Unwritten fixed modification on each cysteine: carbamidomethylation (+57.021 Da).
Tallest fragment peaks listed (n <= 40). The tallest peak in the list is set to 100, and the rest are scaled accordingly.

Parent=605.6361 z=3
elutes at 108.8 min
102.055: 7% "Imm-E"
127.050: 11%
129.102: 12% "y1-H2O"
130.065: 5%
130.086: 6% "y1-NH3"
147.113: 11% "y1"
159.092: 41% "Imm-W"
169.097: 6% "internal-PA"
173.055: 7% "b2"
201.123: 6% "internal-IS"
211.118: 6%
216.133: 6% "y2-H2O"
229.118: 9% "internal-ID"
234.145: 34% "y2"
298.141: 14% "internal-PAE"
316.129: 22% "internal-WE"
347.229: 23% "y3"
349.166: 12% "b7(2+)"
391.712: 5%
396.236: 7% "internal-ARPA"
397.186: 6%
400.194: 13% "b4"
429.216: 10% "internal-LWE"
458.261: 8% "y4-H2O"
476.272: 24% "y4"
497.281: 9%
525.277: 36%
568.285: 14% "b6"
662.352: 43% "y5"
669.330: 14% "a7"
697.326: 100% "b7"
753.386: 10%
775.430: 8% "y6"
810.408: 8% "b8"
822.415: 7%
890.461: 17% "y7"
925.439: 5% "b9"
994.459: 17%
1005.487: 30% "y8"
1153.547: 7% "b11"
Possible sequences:
1. GDARPAEIDS(fo)LWEISK (probable, 85%)
Mods: formylation on S10
Elemental formula: C79H123N21O28
Precursor mass error: +1.0 ppm
Explained intensity: 83%
Cleavages seen: 12 of 15

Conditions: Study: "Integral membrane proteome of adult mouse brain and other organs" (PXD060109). Source species: Mus musculus. Sample conditions: genotype: wild type; material: heart; extract: integral membrane fraction (carbonate-extracted); time: adult. Digestion was done with trypsin.